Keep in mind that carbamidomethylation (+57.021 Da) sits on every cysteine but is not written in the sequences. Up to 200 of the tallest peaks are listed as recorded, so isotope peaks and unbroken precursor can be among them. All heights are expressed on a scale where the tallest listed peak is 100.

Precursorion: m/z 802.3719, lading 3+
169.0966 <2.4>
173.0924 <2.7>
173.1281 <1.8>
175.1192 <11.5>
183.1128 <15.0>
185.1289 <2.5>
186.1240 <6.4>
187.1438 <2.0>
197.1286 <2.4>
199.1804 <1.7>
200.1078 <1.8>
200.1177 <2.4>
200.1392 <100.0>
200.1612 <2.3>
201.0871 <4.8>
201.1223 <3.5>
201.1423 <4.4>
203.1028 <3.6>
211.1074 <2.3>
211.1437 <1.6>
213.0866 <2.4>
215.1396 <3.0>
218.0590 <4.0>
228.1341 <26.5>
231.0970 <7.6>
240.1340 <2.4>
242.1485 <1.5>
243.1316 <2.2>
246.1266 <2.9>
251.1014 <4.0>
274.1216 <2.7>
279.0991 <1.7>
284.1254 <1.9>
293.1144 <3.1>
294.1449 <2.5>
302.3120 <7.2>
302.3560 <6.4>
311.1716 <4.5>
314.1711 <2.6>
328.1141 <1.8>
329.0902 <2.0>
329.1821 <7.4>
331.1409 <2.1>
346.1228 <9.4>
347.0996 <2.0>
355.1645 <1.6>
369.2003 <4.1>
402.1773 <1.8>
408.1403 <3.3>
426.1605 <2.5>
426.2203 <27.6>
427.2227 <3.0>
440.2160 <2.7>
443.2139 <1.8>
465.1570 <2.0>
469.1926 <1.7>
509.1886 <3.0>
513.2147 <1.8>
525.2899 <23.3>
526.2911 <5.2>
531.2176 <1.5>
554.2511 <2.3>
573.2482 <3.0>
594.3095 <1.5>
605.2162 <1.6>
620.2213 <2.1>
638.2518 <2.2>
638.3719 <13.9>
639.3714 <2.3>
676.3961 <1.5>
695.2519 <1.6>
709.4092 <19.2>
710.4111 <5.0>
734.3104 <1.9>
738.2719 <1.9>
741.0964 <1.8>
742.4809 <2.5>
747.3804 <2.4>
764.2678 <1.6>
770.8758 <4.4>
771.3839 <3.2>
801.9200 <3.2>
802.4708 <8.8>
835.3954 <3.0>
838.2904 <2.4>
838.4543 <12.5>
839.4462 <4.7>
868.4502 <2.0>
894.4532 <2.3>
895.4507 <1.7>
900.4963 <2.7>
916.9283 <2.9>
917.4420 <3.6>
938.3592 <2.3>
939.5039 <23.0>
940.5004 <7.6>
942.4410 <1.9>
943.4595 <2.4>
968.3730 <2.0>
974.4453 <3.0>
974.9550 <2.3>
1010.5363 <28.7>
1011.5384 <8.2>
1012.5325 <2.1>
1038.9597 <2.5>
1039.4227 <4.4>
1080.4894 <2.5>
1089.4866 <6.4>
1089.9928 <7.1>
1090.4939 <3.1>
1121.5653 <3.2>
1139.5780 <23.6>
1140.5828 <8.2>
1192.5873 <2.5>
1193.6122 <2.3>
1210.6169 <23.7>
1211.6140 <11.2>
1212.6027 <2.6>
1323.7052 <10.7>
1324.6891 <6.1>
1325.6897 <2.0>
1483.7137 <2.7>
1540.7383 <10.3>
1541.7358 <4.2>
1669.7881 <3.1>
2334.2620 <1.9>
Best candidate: NITEDYEGCLAEATEAIVGGHR, 0.99
Mods: only the fixed ones
Chemical formula: C100H157N29O38S
Calculated mass: 2404.0965 Da
Intensity explained: 77%
Cleavages seen: 19 of 21
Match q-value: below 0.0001
Protein: Actin related protein (QR46_1617, A0A132NWD9)
Organism: Giardia duodenalis
Residues whose order the peaks leave open: N1-I2, G20-H21
Fragment matches:
m/z 173.0924: int AT
m/z 175.1192: y1
m/z 185.1289: int LA
m/z 187.1438: int IT-CO
m/z 197.1286: int IT-H2O
m/z 200.1392: a2
m/z 201.0871: int AE
m/z 203.1028: int TE-CO
m/z 211.1074: b2-NH3
m/z 213.0866: int TE-H2O
m/z 215.1396: int IT
m/z 218.0590: int GC
m/z 228.1341: b2
m/z 231.0970: int TE
m/z 246.1266: int CL-CO
m/z 251.1014: int DY-CO
m/z 274.1216: int CL
m/z 279.0991: int DY
m/z 293.1144: int YE
m/z 311.1716: b3-H2O
m/z 314.1711: int LAE
m/z 328.1141: int TED-H2O
m/z 329.0902: int EGC-H2O
m/z 329.1821: b3
m/z 331.1409: int GCL
m/z 346.1228: int TED
m/z 347.0996: int EGC
m/z 369.2003: y3
m/z 402.1773: int GCLA
m/z 408.1403: int EDY
m/z 426.2203: y4
m/z 427.2227: y4+i
m/z 440.2160: b4-H2O
m/z 509.1886: int TEDY
m/z 525.2899: y5
m/z 526.2911: y5+i
m/z 573.2482: b5
m/z 638.3719: y6
m/z 639.3714: y6+i
m/z 709.4092: y7
m/z 710.4111: y7+i
m/z 770.8758: y15²⁺
m/z 771.3839: y15²⁺+i
m/z 835.3954: y16²⁺
m/z 838.4543: y8
m/z 916.9283: y17²⁺
m/z 939.5039: y9
m/z 940.5004: y9+i
m/z 974.4453: y18²⁺
m/z 974.9550: y18²⁺+i
m/z 1010.5363: y10
m/z 1011.5384: y10+i
m/z 1038.9597: y19²⁺
m/z 1080.4894: y20-H2O²⁺
m/z 1089.4866: y20²⁺
m/z 1089.9928: y20²⁺+i
m/z 1090.4939: y20²⁺+2i
m/z 1121.5653: y11-H2O
m/z 1139.5780: y11
m/z 1140.5828: y11+i
m/z 1192.5873: y12-H2O
m/z 1193.6122: y12-NH3
m/z 1210.6169: y12
m/z 1211.6140: y12+i
m/z 1323.7052: y13
m/z 1483.7137: y14
m/z 1540.7383: y15
m/z 1541.7358: y15+i
m/z 1669.7881: y16

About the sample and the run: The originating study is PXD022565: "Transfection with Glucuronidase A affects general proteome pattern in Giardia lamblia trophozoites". Sample organism: Giardia duodenalis assemblage B. The protease used was trypsin. The fragmentation method was HCD, and the measurements were made on Q Exactive HF.